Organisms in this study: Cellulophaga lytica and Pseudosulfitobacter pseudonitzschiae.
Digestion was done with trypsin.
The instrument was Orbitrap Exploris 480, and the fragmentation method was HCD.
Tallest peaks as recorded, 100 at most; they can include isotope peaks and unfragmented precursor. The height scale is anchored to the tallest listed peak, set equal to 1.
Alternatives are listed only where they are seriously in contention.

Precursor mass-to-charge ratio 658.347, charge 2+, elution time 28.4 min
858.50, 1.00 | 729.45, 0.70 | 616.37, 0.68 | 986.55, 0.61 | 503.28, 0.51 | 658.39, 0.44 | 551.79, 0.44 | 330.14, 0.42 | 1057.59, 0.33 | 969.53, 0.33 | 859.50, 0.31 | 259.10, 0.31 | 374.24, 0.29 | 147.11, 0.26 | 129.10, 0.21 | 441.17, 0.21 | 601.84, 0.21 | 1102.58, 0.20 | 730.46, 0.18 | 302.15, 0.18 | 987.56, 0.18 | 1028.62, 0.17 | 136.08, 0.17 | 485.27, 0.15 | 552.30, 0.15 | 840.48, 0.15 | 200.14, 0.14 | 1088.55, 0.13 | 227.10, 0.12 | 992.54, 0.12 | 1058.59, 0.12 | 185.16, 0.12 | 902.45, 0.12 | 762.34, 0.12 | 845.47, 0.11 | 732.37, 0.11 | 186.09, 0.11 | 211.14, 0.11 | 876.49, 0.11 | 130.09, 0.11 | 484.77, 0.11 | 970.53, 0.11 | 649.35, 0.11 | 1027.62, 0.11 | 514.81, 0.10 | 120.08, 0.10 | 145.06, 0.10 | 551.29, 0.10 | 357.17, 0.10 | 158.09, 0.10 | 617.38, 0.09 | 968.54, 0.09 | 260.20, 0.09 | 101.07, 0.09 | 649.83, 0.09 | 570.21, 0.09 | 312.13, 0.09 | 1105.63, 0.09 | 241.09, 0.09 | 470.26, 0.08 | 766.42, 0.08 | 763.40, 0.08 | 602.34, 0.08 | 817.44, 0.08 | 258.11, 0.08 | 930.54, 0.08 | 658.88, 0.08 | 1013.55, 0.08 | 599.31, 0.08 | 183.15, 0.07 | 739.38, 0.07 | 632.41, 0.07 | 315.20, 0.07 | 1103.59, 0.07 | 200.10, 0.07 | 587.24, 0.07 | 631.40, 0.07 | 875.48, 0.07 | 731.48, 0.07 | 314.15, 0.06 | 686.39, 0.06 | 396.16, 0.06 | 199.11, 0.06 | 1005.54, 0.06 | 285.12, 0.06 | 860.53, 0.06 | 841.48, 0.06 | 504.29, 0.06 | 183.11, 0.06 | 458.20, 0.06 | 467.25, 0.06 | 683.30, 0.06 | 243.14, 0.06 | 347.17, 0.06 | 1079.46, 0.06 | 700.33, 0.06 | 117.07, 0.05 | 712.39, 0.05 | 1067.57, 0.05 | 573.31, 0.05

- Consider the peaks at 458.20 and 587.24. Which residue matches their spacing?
  Subtraction gives 129.04, which matches the residue mass of glutamate (E) (129.04).

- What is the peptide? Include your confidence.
  GSNAQEIIENIK
Confidence: high
Other possibilities: -

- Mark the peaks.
  y7 at 858.50, y6 at 729.45, y5 at 616.37, y8 at 986.55, y4 at 503.28, b4 at 330.14, y9 at 1057.59, y8-NH3 at 969.53, y7 M+1 at 859.50, b3 at 259.10, y3 at 374.24, y1 at 147.11, y1-H2O at 129.10, b5-NH3 at 441.17, y6 M+1 at 730.46, a4 at 302.15, y8 M+1 at 987.56, y4-H2O at 485.27, y7-H2O at 840.48, y9 M+1 at 1058.59, internal NA at 186.09, y1-NH3 at 130.09, y8-H2O^2+ at 484.77, y8-NH3 M+1 at 970.53, b2 at 145.06, internal NA-CO at 158.09, y5 M+1 at 617.38, y8-H2O at 968.54, y2 at 260.20, immonium Q at 101.07, p-NH3^2+ at 649.83, b6-NH3 at 570.21, b4-H2O at 312.13, b3-H2O at 241.09, internal IIEN at 470.26, internal QE at 258.11, internal AQ at 200.10, b6 at 587.24, internal NAQ at 314.15, y7-H2O M+1 at 841.48, y4 M+1 at 504.29, b5 at 458.20, b7-NH3 at 683.30, internal EI at 243.14, b7 at 700.33, a2 at 117.07

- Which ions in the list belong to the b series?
  b2, b3, b4, b5, b6 and b7.

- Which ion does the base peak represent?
  m/z 858.50 is due to y7, that is, the last 7 residues (EIIENIK), charge 1+.